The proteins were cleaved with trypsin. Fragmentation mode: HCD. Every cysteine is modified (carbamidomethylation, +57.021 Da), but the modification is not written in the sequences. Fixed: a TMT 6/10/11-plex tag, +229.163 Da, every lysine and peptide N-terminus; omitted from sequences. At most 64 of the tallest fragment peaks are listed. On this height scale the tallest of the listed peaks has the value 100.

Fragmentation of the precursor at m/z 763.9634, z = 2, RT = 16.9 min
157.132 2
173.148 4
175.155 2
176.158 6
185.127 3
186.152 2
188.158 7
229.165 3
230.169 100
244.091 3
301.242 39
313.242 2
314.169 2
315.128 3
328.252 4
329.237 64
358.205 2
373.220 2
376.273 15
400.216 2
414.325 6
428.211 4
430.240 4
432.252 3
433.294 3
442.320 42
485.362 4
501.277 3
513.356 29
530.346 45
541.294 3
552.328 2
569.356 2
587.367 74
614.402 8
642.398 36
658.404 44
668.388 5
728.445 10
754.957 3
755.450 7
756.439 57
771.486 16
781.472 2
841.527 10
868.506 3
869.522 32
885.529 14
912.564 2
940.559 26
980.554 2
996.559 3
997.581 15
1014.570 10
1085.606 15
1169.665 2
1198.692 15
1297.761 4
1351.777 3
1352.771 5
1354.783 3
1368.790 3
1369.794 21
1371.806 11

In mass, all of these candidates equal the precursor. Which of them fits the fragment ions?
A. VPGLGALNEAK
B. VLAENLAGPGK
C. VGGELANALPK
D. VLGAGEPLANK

Option B, VLAENLAGPGK. The b and y ions that match come to 3 for A, 18 for B, 5 for C and 7 for D.

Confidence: almost certain
Ion assignments: 157.13: internal LA-CO; 185.13: internal LA; 230.17: whole tag; 244.09: internal EN; 301.24: a1; 314.17: internal LAE; 315.13: internal AEN; 329.24: b1; 376.27: y1; 414.33: a2; 428.21: internal LAEN; 433.29: y2; 442.32: b2; 485.36: a3; 513.36: b3; 530.35: y3; 569.36: y4-H2O; 587.37: y4; 614.40: a4; 642.40: b4; 658.40: y5; 728.45: a5; 754.96: parent-H2O^2+; 755.45: parent-NH3^2+; 756.44: b5; 771.49: y6; 841.53: a6; 868.51: y7-NH3; 869.52: b6; 885.53: y7; 912.56: a7; 940.56: b7; 980.55: b8-NH3; 996.56: y8-H2O; 997.58: b8; 1014.57: y8; 1085.61: y9; 1198.69: y10